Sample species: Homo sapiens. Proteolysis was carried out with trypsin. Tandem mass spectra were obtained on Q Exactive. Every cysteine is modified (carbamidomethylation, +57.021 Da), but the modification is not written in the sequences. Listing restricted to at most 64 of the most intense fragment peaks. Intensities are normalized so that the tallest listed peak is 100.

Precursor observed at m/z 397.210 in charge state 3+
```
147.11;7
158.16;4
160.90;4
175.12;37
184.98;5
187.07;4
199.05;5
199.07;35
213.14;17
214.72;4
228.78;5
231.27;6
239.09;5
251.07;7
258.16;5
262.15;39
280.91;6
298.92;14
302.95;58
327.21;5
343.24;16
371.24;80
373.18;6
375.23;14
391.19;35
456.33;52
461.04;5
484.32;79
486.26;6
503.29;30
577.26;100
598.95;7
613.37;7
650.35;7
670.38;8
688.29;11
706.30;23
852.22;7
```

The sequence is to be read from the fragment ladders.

The precursor's neutral mass is 1188.608 Da, given m/z 397.210 and charge 3+.

The y ladder begins at 19.018 (water plus a proton) and is read from the C-terminus:
y1 175.12: +156.10 = R
y2 262.15: +87.03 = S
y3 391.19: +129.04 = E
y ion 577.26: +186.07 = maybe W, or A + D, or E + G; order not shown
y ion 706.30: +129.04 = E
The whole peptide (MH+) lies 483.32 above the last y ion, matching a gap of unknown composition

Start at 1.007 (a proton) and follow the b series from the N-terminus:
b2 258.16: +257.15 = maybe E + K, or R + T; order not shown
b3 371.24: +113.08 = L/I
b4 484.32: +113.08 = L/I
b5 613.37: +129.05 = E
b6 670.38: +57.01 = G

From b 670.38, y 391.19 and the neutral mass: 129.05 = E

These steps get as far as <257.15>LLEGEESR, leaving the gaps open. L stands for leucine or isoleucine, which have the same mass.

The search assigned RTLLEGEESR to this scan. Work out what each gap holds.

- RT: calculated 257.149, observed 257.15
Peptide mass: 1188.610 Da (calculated).

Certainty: 99%
Fragment matches: y1 (175.12), y2 (262.15), y3 (391.19), y5 (577.26), y6 (706.30), b2 (258.16), b3 (371.24), b4 (484.32), b5 (613.37), b6 (670.38), y3-H2O (373.18), y6-H2O (688.29), a3 (343.24), a4 (456.33), EG internal (187.07)